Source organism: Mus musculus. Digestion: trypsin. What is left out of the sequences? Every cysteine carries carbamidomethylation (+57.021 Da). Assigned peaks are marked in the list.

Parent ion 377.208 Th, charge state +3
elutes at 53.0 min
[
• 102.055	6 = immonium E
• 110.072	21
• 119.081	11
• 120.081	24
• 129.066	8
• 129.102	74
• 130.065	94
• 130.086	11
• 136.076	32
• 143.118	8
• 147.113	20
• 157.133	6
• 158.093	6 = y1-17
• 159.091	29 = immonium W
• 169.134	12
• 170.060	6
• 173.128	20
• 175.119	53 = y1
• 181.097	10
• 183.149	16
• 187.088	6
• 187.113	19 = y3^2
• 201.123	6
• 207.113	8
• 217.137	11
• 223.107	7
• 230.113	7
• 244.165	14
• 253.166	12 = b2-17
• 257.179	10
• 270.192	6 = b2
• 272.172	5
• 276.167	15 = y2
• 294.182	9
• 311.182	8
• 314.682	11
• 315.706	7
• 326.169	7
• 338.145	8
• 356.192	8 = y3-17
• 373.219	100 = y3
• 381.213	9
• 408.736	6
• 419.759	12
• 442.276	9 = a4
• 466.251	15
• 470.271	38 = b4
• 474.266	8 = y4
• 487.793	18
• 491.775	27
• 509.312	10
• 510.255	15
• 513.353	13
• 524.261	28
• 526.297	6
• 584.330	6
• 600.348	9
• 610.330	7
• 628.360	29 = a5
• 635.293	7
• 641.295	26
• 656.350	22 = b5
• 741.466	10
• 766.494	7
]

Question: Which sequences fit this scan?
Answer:
1. LRAEWTPTR (confidence 0.99)

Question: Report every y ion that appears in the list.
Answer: y1, y2, y3 and y4.

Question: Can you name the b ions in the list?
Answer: b2, b4 and b5.